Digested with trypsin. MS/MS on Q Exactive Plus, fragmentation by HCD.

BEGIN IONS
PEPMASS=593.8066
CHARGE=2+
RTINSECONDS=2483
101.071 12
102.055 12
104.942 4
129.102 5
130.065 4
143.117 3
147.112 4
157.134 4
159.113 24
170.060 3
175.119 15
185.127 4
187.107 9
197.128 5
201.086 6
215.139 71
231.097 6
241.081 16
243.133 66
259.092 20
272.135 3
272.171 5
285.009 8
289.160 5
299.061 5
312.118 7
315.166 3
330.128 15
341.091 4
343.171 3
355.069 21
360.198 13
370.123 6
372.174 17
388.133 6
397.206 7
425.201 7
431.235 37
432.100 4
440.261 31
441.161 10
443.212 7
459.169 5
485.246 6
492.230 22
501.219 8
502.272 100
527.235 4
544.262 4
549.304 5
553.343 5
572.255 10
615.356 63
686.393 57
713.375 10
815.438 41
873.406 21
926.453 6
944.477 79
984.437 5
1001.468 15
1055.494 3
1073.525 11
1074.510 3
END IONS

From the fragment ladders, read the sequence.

The precursor ion (m/z 593.8066, charge 2+) has a neutral mass of 1185.599 Da.

y ions, from the C-terminus, starting at water plus a proton (19.018):
y1 175.119: +156.101 = R
y2 289.160: +114.041 = N
y3 360.198: +71.038 = A
y4 431.235: +71.037 = A
y5 502.272: +71.037 = A
y6 615.356: +113.084 = L/I
y7 686.393: +71.037 = A
y8 815.438: +129.045 = E
y9 944.477: +129.039 = E
y10 1073.525: +129.048 = E
What is left from the last y ion to MH+: 113.08 = L/I

For the b series, read from the N-terminus and start from a proton (1.007):
b2 243.133: +242.126 = maybe E + L/I, or K + N; order not shown
b3 372.174: +129.041 = E
b4 501.219: +129.045 = E
b5 572.255: +71.036 = A

The matched peptide is LEEEAIAAANR, calculated mass 1185.599 Da. These steps cannot tell L from I.

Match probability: 99%
Assigned peaks: y_1 (175.119) | y_2 (289.160) | y_3 (360.198) | y_4 (431.235) | y_5 (502.272) | y_6 (615.356) | y_7 (686.393) | y_8 (815.438) | y_9 (944.477) | y_10 (1073.525) | b_2 (243.133) | b_3 (372.174) | b_4 (501.219) | b_5 (572.255) | y_2-NH3 (272.135) | y_3-NH3 (343.171) | y_5-NH3 (485.246) | a_2 (215.139) | a_5 (544.262) | int AI-CO (157.134) | int AI (185.127) | int EA (201.086) | int EE-CO (231.097) | int EE-H2O (241.081) | int EE (259.092) | int EEA-H2O (312.118) | int EEA (330.128) | int EEE-H2O (370.123) | int EEE (388.133) | int EEAI (443.212) | int EEEA (459.169) | immonium E (102.055)
Probably mixed in: SVQC[Carbamidomethyl]C[Carbamidomethyl]LPAPR/2 at m/z 594.29, with b_2 (187.107) | y_2 (272.171) | b_3 (315.166) | y_4 (440.261) | y_5 (553.343) | y_6 (713.375) | y_7 (873.406) | y_8 (1001.468)